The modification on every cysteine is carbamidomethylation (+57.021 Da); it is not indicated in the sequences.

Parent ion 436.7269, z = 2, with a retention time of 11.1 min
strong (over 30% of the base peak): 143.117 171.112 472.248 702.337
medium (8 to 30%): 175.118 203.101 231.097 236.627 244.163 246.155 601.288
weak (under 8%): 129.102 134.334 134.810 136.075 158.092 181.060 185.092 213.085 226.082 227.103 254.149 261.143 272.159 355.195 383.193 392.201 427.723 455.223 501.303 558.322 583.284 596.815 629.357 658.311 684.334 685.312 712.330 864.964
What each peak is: 143.117 a2, 158.092 y1-17, 171.112 b2, 175.118 y1, 203.101 internal-TE-28, 213.085 internal-TE-18, 227.103 internal-EP, 231.097 internal-TE, 236.627 y4^2+, 244.163 a3, 246.155 y2, 254.149 b3-18, 272.159 b3, 383.193 b4-18, 392.201 y7-18^2+, 427.723 precursor-18^2+, 455.223 y4-17, 472.248 y4, 583.284 y5-18, 601.288 y5, 684.334 y6-18, 685.312 y6-17, 702.337 y6
Possible identities:
#1 AVTEPEAR [very high, 99%]
Modifications: none
Monoisotopic mass: 871.4399 Da
Intensity explained: 91%
Bond coverage: 5 of 7
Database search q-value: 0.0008
Precursor neutral mass: 871.439 Da
Order taken from the database: A1-V2, P5-E6

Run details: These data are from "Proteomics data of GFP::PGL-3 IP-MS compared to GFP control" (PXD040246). The biological source of the sample is Caenorhabditis elegans. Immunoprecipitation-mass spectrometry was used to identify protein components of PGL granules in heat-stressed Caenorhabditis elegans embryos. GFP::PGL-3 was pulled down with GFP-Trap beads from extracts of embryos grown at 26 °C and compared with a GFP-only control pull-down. Experimental condition: material: embryos; treatment: heat stress (26 °C); extract: GFP-Trap immunoprecipitation. Protease for the digest: trypsin. Instrument used: Orbitrap Exploris 480. Fragmentation used: HCD.